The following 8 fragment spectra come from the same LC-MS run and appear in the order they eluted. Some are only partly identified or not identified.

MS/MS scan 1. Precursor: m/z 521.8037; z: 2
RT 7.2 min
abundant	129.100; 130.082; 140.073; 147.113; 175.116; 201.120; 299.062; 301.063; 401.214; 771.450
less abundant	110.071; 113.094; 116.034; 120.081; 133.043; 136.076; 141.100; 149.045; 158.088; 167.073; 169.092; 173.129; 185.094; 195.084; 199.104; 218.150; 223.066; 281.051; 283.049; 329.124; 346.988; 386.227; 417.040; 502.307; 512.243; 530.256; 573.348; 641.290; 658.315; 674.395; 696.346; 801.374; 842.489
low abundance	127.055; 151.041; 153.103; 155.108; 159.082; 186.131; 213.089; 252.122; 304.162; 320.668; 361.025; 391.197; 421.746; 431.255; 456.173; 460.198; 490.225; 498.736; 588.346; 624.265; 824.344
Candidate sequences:
1. SLAPTAAAK[Carbamidomethyl]R (prob. 70%)
Peak annotations: [(173.13, "a2"), (175.12, "y1"), (201.12, "b2"), (386.23, "y7^2"), (421.75, "y8^2"), (502.31, "y4"), (573.35, "y5"), (674.40, "y6"), (771.45, "y7"), (842.49, "y8")]

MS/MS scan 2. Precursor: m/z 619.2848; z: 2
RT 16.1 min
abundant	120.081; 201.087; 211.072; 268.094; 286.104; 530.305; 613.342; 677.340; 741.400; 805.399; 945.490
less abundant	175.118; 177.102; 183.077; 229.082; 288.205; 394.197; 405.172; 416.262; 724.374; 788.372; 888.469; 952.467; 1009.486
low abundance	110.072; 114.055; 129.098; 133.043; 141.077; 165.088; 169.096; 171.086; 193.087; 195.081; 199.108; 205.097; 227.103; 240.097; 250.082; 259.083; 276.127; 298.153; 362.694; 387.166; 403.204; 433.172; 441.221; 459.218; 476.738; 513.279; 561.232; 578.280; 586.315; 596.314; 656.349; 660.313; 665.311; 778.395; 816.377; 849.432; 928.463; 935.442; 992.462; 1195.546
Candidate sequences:
1. [Delta:H(2)C(2)]-DSGFQM[Oxidation]NQLR (prob. 90%)
Mods: an acetaldehyde adduct on the N-terminus and oxidation on M6 | Explained intensity: 78% | Backbone bonds with an ion: 8 of 9
Peak annotations: [(114.06, "a1"), (120.08, "imm. F"), (175.12, "y1"), (177.10, "int GF-CO"), (201.09, "a2"), (205.10, "int GF"), (211.07, "b2-H2O"), (229.08, "b2"), (268.09, "b3-H2O"), (286.10, "b3"), (288.21, "y2"), (403.20, "y6^2"), (416.26, "y3"), (433.17, "b4"), (476.74, "y7^2"), (513.28, "y4-NH3"), (530.31, "y4"), (561.23, "b5"), (613.34, "y5-CH4SO"), (660.31, "y5-NH3"), (677.34, "y5"), (741.40, "y6-CH4SO"), (788.37, "y6-NH3"), (805.40, "y6"), (888.47, "y7-CH4SO"), (935.44, "y7-NH3"), (945.49, "y8-CH4SO"), (952.47, "y7"), (992.46, "y8-NH3"), (1009.49, "y8")]

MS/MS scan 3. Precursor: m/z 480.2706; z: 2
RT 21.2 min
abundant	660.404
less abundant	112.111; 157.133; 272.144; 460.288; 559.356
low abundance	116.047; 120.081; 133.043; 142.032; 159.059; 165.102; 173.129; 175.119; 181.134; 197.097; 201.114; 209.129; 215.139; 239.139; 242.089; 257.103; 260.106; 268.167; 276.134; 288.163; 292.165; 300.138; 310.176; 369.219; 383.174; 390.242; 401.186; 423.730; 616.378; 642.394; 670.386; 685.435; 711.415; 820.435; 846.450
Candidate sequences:
1. [Delta:H(2)C(2)]-LC[Carbamidomethyl]TVATLR (prob. 85%)
Mods: an acetaldehyde adduct on the N-terminus and carbamidomethylation on C2 | Explained intensity: 63% | Backbone bonds with an ion: 5 of 7
Peak annotations: [(112.11, "a1"), (133.04, "imm. C(cam)"), (175.12, "y1"), (215.14, "int TL"), (272.14, "a2"), (300.14, "b2"), (383.17, "b3-H2O"), (401.19, "b3"), (460.29, "y4"), (559.36, "y5"), (642.39, "y6-H2O"), (660.40, "y6"), (820.44, "y7")]

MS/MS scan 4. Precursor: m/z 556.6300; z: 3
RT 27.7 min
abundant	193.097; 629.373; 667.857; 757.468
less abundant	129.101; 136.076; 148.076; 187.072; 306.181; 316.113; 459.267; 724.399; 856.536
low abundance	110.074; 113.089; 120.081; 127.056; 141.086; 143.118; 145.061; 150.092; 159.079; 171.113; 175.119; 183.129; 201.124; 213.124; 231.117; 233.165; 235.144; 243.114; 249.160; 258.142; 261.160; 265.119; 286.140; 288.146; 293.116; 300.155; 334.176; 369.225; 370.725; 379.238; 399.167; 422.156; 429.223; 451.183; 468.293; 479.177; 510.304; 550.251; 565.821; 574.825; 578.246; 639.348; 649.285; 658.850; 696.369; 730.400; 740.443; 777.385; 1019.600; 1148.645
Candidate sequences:
1. [Carbamidomethyl]-YLGEEYVKAVGNLR (prob. 75%)
Peak annotations: [(136.08, "imm. Y"), (143.12, "int LG-CO"), (171.11, "int LG"), (175.12, "y1"), (187.07, "int GE"), (193.10, "a1"), (300.16, "int LGE"), (306.18, "a2"), (316.11, "int GEE"), (334.18, "b2"), (370.73, "y7-NH3^2"), (379.24, "y7^2"), (422.16, "int EEY"), (459.27, "y4"), (479.18, "int GEEY"), (510.30, "y9^2"), (565.82, "y10-H2O^2"), (574.83, "y10^2"), (629.37, "y6"), (639.35, "y11^2"), (649.29, "b5"), (658.85, "y12-H2O^2"), (667.86, "y12^2"), (724.40, "y13^2"), (740.44, "y7-NH3"), (757.47, "y7"), (856.54, "y8"), (1019.60, "y9"), (1148.65, "y10")]

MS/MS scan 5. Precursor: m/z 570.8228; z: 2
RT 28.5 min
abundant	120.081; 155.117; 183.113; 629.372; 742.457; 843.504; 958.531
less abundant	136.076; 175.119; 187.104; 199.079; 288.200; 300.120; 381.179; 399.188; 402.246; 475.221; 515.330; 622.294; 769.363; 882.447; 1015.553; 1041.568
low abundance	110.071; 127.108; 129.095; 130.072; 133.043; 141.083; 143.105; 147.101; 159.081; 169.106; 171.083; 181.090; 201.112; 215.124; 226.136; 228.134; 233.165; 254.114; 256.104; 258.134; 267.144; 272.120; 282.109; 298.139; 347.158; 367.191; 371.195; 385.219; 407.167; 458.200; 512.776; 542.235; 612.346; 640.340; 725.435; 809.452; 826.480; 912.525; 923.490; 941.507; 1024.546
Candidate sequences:
1. [Delta:H(2)C(2)]-VGDTLNLNLR (prob. 80%)
Peak annotations: [(155.12, "a2"), (175.12, "y1"), (183.11, "b2"), (228.13, "int LN"), (288.20, "y2"), (298.14, "b3"), (371.20, "a4"), (381.18, "b4-H2O"), (385.22, "y3-NH3"), (399.19, "b4"), (402.25, "y3"), (515.33, "y4"), (612.35, "y5-NH3"), (629.37, "y5"), (725.44, "y6-NH3"), (742.46, "y6"), (826.48, "y7-NH3"), (843.50, "y7"), (941.51, "y8-NH3"), (958.53, "y8"), (1015.55, "y9")]

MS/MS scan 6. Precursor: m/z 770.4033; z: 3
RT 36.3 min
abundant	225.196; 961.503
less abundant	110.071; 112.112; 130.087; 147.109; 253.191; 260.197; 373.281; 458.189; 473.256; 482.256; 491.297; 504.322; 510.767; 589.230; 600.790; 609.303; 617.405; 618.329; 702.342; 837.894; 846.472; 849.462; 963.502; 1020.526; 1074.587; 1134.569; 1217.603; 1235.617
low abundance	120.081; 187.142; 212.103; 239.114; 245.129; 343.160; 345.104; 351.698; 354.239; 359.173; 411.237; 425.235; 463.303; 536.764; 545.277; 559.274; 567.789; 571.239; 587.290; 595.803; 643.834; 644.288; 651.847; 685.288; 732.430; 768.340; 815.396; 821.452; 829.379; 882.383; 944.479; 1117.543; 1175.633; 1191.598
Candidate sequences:
1. [Delta:H(2)C(2)]-IITHPNFNGNTLDNDIMLIK (prob. 80%)
Peak annotations: [(110.07, "imm. H"), (112.11, "a1"), (120.08, "imm. F"), (130.09, "y1-NH3"), (187.14, "y3^2"), (212.10, "int PN"), (225.20, "a2"), (239.11, "int TH"), (253.19, "b2"), (260.20, "y2"), (343.16, "int LDN"), (345.10, "int DND"), (351.70, "b6^2"), (354.24, "b3"), (359.17, "int PNF"), (373.28, "y3"), (425.24, "b7^2"), (458.19, "int LDND"), (463.30, "a4"), (473.26, "b8-H2O^2"), (482.26, "b8^2"), (491.30, "b4"), (504.32, "y4"), (510.77, "b9^2"), (559.27, "b10-NH3^2"), (567.79, "b10^2"), (609.30, "b11-H2O^2"), (617.41, "y5"), (732.43, "y6"), (837.89, "b15-H2O^2"), (846.47, "y7"), (849.46, "b7"), (944.48, "y8-NH3"), (961.50, "y8"), (963.50, "b8"), (1020.53, "b9"), (1074.59, "y9"), (1117.54, "b10-NH3"), (1134.57, "b10"), (1175.63, "y10"), (1217.60, "b11-H2O"), (1235.62, "b11")]

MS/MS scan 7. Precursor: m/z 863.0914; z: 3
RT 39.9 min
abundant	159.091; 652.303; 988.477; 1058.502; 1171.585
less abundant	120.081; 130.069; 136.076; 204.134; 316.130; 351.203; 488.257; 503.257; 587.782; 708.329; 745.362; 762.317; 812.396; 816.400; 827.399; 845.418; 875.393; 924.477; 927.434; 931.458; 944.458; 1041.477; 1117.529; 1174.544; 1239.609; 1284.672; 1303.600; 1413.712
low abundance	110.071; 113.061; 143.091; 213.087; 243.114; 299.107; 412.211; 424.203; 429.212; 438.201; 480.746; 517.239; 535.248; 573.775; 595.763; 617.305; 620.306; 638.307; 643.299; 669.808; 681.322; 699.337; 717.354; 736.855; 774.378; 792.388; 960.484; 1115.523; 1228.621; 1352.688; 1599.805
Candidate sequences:
1. SMGGK[Carbamidomethyl]EDLIWELLNQAQEHFGK (prob. 35%)
2. [Carbamidomethyl]-SMGGKEDLIWELLNQAQEHFGK (prob. 15%)
3. SMGGKE[Carbamidomethyl]DLIWELLNQAQEHFGK (prob. 10%)
4. SMGGKED[Carbamidomethyl]LIWELLNQAQEHFGK (prob. 5%)
These differ only in where the modification sits.
Peak annotations (best match): [(110.07, "imm. H"), (120.08, "imm. F"), (159.09, "imm. W"), (204.13, "y2"), (316.13, "int WE"), (351.20, "y3"), (429.21, "int IWE"), (438.20, "b8^2"), (488.26, "y4"), (587.78, "b10^2"), (617.31, "y5"), (643.30, "b11-H2O^2"), (652.30, "b11^2"), (745.36, "y6"), (816.40, "y7"), (875.39, "b8"), (927.43, "y8-NH3"), (944.46, "y8"), (960.48, "a9"), (988.48, "b9"), (1041.48, "y9-NH3"), (1058.50, "y9"), (1171.59, "y10"), (1284.67, "y11"), (1303.60, "b11"), (1413.71, "y12"), (1599.81, "y13")]

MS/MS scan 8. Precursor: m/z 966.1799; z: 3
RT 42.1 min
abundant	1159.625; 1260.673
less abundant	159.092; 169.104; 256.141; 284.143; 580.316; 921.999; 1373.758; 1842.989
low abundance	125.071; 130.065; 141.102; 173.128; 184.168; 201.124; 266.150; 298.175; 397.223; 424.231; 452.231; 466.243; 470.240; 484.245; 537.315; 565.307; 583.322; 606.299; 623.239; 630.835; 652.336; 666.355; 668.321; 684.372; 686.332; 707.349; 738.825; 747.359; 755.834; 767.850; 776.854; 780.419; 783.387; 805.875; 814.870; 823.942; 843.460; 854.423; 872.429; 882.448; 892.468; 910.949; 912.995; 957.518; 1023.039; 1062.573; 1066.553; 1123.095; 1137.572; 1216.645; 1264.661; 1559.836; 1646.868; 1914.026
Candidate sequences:
1. SLPAPWLSMAPVSWITPGLK[Carbamidomethyl]TTAVC[Carbamidomethyl]R (prob. 90%)
Mods: carbamidomethylation on K20 and carbamidomethylation on C25 | Molecular formula: C132H210N34O35S2 | Explained intensity: 71% | Backbone bonds with an ion: 17 of 25
Peak annotations: [(159.09, "imm. W"), (173.13, "a2"), (201.12, "b2"), (266.15, "int PAP"), (298.18, "b3"), (397.22, "int PWL"), (452.23, "int PAPW"), (470.24, "int PVSW"), (580.32, "y10^2"), (583.32, "int PVSWI"), (606.30, "y5"), (630.84, "y11^2"), (684.37, "int PVSWIT"), (686.33, "int PWLSMA"), (707.35, "y6"), (780.42, "y13^2"), (823.94, "y14^2"), (892.47, "y7"), (913.00, "y16-H2O^2"), (922.00, "y16^2"), (957.52, "y17^2"), (1023.04, "y18^2"), (1062.57, "y9"), (1066.55, "y19^2"), (1123.10, "y20^2"), (1159.63, "y10"), (1260.67, "y11"), (1264.66, "y22^2"), (1373.76, "y12"), (1559.84, "y13"), (1646.87, "y14"), (1842.99, "y16"), (1914.03, "y17")]

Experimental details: Species sampled: Homo sapiens. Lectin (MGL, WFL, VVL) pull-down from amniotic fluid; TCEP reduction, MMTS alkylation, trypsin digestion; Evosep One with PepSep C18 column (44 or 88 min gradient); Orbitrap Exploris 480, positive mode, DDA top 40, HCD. Sample details: material: amniotic fluid. The proteins had been digested by trypsin. Spectra were acquired on Orbitrap Exploris 480.